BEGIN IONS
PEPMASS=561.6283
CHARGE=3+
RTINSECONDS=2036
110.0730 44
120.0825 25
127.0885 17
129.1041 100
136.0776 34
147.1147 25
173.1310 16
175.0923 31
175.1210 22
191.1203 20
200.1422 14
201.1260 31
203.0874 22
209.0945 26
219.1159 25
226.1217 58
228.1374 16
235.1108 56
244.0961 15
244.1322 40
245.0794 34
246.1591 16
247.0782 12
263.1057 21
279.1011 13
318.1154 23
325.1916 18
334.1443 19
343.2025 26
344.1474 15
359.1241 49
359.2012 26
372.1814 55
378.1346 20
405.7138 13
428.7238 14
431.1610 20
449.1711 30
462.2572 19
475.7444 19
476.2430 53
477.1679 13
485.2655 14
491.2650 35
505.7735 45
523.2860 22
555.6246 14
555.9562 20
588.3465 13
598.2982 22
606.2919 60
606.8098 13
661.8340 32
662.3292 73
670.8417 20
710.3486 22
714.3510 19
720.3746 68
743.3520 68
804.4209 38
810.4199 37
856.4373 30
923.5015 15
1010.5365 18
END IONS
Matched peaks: 175.12 = y1 +R | 491.27 = y4 +TQS | 606.29 = y5 +D | 743.35 = y6 +H | 372.18 = y6^2+ | 856.44 = y7 +L | 428.72 = y7^2+ | 485.27 = y8^2+ +I | 606.81 = y10^2+ +QD | 670.84 = y11^2+ +Q | 720.37 = y12^2+ +V | 523.29 = y13^3+ +K | 244.13 = b2 +DK | 343.20 = b3 +V | 714.35 = b6 +QQD | 598.30 = y10-NH3^2+ | 661.83 = y11-H2O^2+ | 662.33 = y11-NH3^2+ | 226.12 = b2-H2O | 325.19 = b3-H2O | 923.50 = b8-NH3 | 555.62 = p-H2O^3+ | 555.96 = p-NH3^3+ | 200.14 = VQ-CO internal | 228.14 = VQ internal | 244.10 = QD internal | 110.07 = immonium H
Leading candidate: DKVQQDILHDTQSR (confidence 0.99)
PTMs: none
Monoisotopic mass: 1681.8384 Da
Measured neutral mass: 1681.863 Da

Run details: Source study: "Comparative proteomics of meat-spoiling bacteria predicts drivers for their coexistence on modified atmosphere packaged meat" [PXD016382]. Sample conditions: material: bacterial cells; medium: meat simulation medium; time: exponential growth phase. Digested with trypsin. The instrument in this experiment was Q Exactive HF-X; ions were fragmented by HCD.